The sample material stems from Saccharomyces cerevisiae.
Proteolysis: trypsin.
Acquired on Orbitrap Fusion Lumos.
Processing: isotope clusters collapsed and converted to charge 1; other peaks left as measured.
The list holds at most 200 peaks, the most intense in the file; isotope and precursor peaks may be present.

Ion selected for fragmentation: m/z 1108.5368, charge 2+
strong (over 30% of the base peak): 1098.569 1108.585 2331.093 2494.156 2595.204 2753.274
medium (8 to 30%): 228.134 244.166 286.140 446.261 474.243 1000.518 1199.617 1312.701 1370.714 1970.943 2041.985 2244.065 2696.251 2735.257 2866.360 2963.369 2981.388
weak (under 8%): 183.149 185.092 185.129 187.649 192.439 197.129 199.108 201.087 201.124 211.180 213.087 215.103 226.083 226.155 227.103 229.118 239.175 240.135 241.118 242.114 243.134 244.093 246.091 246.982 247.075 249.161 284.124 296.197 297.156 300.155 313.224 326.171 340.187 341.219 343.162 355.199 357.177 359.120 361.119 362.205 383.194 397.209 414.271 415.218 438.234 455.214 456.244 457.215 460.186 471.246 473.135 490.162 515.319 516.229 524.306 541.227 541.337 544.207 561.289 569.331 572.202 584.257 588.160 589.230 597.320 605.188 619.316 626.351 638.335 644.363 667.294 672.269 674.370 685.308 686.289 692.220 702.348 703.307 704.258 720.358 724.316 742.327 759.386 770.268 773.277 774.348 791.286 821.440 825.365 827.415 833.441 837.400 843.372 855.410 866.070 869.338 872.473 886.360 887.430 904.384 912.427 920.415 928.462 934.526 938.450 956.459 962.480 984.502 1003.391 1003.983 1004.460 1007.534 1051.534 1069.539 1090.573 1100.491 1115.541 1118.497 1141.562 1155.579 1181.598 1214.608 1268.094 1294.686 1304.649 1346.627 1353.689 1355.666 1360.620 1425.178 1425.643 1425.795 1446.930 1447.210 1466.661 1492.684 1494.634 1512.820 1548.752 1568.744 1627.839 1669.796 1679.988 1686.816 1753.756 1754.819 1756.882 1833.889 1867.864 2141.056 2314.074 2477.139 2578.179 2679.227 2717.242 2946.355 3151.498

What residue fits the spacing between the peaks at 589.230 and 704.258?
Difference 115.028, in line with aspartate (D) (residue mass 115.027).

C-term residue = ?
Lysine, i.e. K.

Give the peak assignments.
244.166 -> y2; 414.271 -> y4; 515.319 -> y5; 644.363 -> y6; 759.386 -> y7; 872.473 -> y8; 1098.569 -> y10; 1199.617 -> y11; 1312.701 -> y12; 1425.795 -> y13; 1512.820 -> y14; 1627.839 -> y15; 1756.882 -> y16; 215.103 -> b2; 460.186 -> b4; 589.230 -> b5; 704.258 -> b6; 791.286 -> b7; 1118.497 -> b10; 226.155 -> y2-H2O; 626.351 -> y6-H2O; 1181.598 -> y11-H2O; 1294.686 -> y12-H2O; 572.202 -> b5-NH3; 773.277 -> b7-H2O; 886.360 -> b8-H2O; 1100.491 -> b10-H2O

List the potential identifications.
VDMNEDSILTPELDETGLPK
Est. probability: 0.99

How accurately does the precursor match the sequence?
Compared with the calculated m/z (1108.5356), the error amounts to +1.1 ppm.

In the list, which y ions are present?
y2, y4, y5, y6, y7, y8, y10, y11, y12, y13, y14, y15 and y16.

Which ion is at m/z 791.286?
The ion observed at m/z 791.286 is b7. It represents the first 7 residues (VDMNEDS), charge 1+.